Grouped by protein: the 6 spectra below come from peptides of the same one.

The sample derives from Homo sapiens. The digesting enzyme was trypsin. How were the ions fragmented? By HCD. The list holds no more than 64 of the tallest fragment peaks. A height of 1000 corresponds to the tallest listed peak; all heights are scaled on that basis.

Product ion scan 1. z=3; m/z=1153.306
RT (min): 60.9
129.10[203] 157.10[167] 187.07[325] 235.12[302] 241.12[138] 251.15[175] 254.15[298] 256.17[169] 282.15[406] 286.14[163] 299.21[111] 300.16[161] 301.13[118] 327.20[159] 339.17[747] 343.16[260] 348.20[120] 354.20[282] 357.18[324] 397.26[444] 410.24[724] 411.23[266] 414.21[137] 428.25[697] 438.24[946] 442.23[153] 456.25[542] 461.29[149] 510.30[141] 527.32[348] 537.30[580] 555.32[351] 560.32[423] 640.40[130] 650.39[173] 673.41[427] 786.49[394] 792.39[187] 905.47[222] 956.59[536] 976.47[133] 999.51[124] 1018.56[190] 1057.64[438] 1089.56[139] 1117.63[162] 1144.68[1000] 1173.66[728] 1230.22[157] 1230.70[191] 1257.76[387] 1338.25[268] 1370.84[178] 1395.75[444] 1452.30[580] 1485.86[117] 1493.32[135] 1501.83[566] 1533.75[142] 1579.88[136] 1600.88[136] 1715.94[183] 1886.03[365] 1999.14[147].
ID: EGIGVVLDSELPHLIGIDDDLLSTGIILYHLK
Estimated confidence: firm
Ions assigned: y1-H2O at 129.10, internal GV at 157.10, b2 at 187.07, internal PH at 235.12, internal HL at 251.15, internal GVV at 256.17, b3-H2O at 282.15, internal GID at 286.14, b3 at 300.16, internal YH at 301.13, internal GIGV at 327.20, b4-H2O at 339.17, internal LPH at 348.20, b4 at 357.18, y3 at 397.26, internal LYH at 414.21, a5 at 428.25, b5-H2O at 438.24, b5 at 456.25, internal LPHL at 461.29, a6 at 527.32, b6-H2O at 537.30, b6 at 555.32, y4 at 560.32, b7-H2O at 650.39, y5 at 673.41, y6 at 786.49, y8 at 956.59, b10 at 999.51, y9 at 1057.64, y10 at 1144.68, y21++ at 1173.66, y22++ at 1230.22, y11 at 1257.76, y24++ at 1338.25, y12 at 1370.84, y25++ at 1395.75, y26++ at 1452.30, y13 at 1485.86, y27-NH3++ at 1493.32, y27++ at 1501.83, y29++ at 1579.88, y14 at 1600.88, y15 at 1715.94, y17 at 1886.03, y18 at 1999.14

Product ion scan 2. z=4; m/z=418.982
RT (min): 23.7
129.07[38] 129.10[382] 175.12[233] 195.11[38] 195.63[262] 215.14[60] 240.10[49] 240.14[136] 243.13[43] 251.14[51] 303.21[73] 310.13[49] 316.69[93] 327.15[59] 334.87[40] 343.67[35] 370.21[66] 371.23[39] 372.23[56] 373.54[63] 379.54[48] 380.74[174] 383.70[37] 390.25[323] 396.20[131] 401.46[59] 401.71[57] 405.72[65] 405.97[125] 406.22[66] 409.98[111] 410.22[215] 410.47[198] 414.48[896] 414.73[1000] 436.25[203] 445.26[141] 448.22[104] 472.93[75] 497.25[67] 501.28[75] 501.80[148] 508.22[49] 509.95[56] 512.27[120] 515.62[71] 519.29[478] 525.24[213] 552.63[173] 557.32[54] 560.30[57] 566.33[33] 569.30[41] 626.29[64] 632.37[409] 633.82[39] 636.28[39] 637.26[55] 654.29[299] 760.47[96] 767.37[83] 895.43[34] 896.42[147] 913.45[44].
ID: QQREELEKLESKR
Estimated confidence: firm
Ions assigned: y1 at 175.12, y3++ at 195.63, internal EL-CO at 215.14, b2-NH3 at 240.10, internal EL at 243.13, y4-H2O++ at 251.14, y2 at 303.21, y5++ at 316.69, b5-H2O++ at 327.15, y8+++ at 334.87, internal LEK at 371.23, y6-NH3++ at 372.23, y6++ at 380.74, b6-H2O++ at 383.70, y3 at 390.25, b3-NH3 at 396.20, precursor-H2O++++ at 414.48, precursor-NH3++++ at 414.73, y7-H2O++ at 436.25, y7++ at 445.26, b7-H2O++ at 448.22, y11+++ at 472.93, y4-H2O at 501.28, y8++ at 501.80, b8-H2O++ at 512.27, y12+++ at 515.62, y4 at 519.29, b4-NH3 at 525.24, y9-H2O++ at 557.32, y9++ at 566.33, b9-NH3++ at 569.30, y5 at 632.37, b10-NH3++ at 633.82, b5-NH3 at 654.29, y6 at 760.47, b6-NH3 at 767.37, b7-H2O at 895.43, b7-NH3 at 896.42, b7 at 913.45

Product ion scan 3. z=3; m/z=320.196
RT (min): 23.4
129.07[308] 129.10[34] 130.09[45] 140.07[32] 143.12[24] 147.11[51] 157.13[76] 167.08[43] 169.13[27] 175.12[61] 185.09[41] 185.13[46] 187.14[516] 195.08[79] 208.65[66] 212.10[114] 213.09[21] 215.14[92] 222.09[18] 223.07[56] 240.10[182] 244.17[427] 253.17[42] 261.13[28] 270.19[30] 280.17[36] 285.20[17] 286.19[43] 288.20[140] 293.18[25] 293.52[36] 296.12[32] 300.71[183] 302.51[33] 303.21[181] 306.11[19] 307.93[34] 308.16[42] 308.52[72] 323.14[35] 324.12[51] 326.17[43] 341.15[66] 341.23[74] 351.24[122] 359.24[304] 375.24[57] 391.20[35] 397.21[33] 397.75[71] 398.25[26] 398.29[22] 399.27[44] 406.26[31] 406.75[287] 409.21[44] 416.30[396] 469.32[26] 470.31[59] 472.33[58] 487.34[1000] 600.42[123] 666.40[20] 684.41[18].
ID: EQTLALRK
Estimated confidence: firm
Ions assigned: y1-H2O at 129.10, y1-NH3 at 130.09, y1 at 147.11, internal LA-CO at 157.13, internal LA at 185.13, internal TL-CO at 187.14, y3++ at 208.65, internal TL at 215.14, b2-H2O at 240.10, y4++ at 244.17, internal LR at 270.19, y2-H2O at 285.20, y2-NH3 at 286.19, y5++ at 300.71, y2 at 303.21, b3-H2O at 341.15, internal ALR at 341.23, y6++ at 351.24, y3-H2O at 398.29, y3-NH3 at 399.27, y7-H2O++ at 406.26, y7-NH3++ at 406.75, y3 at 416.30, y4-H2O at 469.32, y4-NH3 at 470.31, y4 at 487.34, y5 at 600.42

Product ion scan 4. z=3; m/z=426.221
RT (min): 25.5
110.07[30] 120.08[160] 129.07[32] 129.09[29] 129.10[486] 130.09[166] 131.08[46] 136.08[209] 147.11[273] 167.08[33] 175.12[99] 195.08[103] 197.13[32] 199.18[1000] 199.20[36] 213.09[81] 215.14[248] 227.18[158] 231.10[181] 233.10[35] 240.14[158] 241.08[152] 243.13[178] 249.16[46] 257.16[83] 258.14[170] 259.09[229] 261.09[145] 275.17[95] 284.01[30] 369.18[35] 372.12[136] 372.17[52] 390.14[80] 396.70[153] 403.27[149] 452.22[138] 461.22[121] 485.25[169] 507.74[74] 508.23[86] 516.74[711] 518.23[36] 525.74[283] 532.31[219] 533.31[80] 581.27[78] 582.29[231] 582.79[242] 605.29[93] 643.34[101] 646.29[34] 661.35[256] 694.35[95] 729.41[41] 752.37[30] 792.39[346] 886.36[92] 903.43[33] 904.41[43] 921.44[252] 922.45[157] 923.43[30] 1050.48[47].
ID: LIEEMEEKQK
Estimated confidence: firm
Ions assigned: y1-H2O at 129.10, y1-NH3 at 130.09, y1 at 147.11, a2 at 199.18, internal IE-CO at 215.14, b2 at 227.18, internal EE-CO at 231.10, internal EM-CO at 233.10, internal EE-H2O at 241.08, internal IE at 243.13, y2-H2O at 257.16, y2-NH3 at 258.14, internal EE at 259.09, internal EM at 261.09, y2 at 275.17, internal EEM-H2O at 372.12, internal EEM at 390.14, y6++ at 396.70, y3 at 403.27, y7-H2O++ at 452.22, y7++ at 461.22, y8-H2O++ at 516.74, internal MEEK at 518.23, y8++ at 525.74, y4 at 532.31, y9++ at 582.29, y9++ 13C at 582.79, y5-H2O at 643.34, y5 at 661.35, y6 at 792.39, y7-H2O at 903.43, y7-NH3 at 904.41, y7 at 921.44, y8 at 1050.48

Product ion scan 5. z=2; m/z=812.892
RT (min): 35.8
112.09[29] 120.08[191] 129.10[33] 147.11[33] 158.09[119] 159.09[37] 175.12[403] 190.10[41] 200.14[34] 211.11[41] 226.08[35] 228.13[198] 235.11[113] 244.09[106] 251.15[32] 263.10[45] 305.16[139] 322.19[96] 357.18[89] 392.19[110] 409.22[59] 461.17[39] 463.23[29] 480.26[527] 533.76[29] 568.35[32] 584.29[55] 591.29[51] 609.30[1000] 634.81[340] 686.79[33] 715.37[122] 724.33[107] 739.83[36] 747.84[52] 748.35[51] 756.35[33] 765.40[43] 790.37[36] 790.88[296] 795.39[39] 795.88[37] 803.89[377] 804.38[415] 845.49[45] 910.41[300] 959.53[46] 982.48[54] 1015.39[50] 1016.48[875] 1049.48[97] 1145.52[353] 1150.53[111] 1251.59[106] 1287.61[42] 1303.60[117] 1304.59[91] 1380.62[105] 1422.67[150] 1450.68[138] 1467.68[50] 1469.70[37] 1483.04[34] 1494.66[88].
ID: INETTRWDEASFR
Estimated confidence: firm
Ions assigned: Imm-R-NH3 at 112.09, Imm-F at 120.08, y1-NH3 at 158.09, Imm-W at 159.09, y1 at 175.12, a2 at 200.14, b2-NH3 at 211.11, internal NE-H2O at 226.08, b2 at 228.13, internal SF at 235.11, internal NE at 244.09, y2-NH3 at 305.16, y2 at 322.19, b3 at 357.18, y3-NH3 at 392.19, y3 at 409.22, y4-NH3 at 463.23, y4 at 480.26, y8++ at 533.76, y9++ at 584.29, y5-H2O at 591.29, y5 at 609.30, y10++ at 634.81, b6 at 715.37, y6 at 724.33, y12-NH3++ at 747.84, y12++ at 756.35, precursor-H2O++ at 803.89, precursor-NH3++ at 804.38, y7 at 910.41, b8 at 1016.48, y8-NH3 at 1049.48, b9 at 1145.52, y9-NH3 at 1150.53, y10-NH3 at 1251.59, b11 at 1303.60, y11-NH3 at 1380.62, a12 at 1422.67, b12 at 1450.68, y12-NH3 at 1494.66

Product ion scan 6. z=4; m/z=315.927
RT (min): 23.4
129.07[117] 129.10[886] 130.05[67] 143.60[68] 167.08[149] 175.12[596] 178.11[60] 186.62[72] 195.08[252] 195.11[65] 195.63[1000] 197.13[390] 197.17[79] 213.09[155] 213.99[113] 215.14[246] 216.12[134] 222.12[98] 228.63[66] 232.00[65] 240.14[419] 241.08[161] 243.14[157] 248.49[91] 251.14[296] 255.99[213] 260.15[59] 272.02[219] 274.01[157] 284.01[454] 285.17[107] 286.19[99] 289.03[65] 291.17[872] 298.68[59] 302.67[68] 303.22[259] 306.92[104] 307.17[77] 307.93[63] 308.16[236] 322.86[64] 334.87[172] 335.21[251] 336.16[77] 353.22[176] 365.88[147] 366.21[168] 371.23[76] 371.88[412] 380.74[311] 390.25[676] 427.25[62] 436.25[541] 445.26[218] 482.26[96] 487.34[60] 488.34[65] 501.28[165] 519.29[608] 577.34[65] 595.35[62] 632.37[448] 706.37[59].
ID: EELEKLESKR
Estimated confidence: firm
Ions assigned: y2-NH3++ at 143.60, y1 at 175.12, y3-H2O++ at 186.62, y3++ at 195.63, internal EL-CO at 215.14, b2-H2O at 241.08, internal EL at 243.14, y4-H2O++ at 251.14, y4++ at 260.15, y2-NH3 at 286.19, y2 at 303.22, y8+++ at 334.87, internal LEK-H2O at 353.22, internal LEK at 371.23, y6++ at 380.74, y3 at 390.25, y7-H2O++ at 436.25, y7++ at 445.26, y4-H2O at 501.28, y4 at 519.29, y5 at 632.37

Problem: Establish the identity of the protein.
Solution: Kinesin-like protein KIF16B (KIF16B, Q96L93).

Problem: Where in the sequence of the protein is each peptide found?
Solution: INETTRWDEASFR (133-145), EQTLALRK (435-442), EGIGVVLDSELPHLIGIDDDLLSTGIILYHLK (443-474), QQREELEKLESKR (601-613), EELEKLESKR (604-613), LIEEMEEKQK (615-624).

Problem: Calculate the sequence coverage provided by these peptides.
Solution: 76 out of 1317 residues (6%).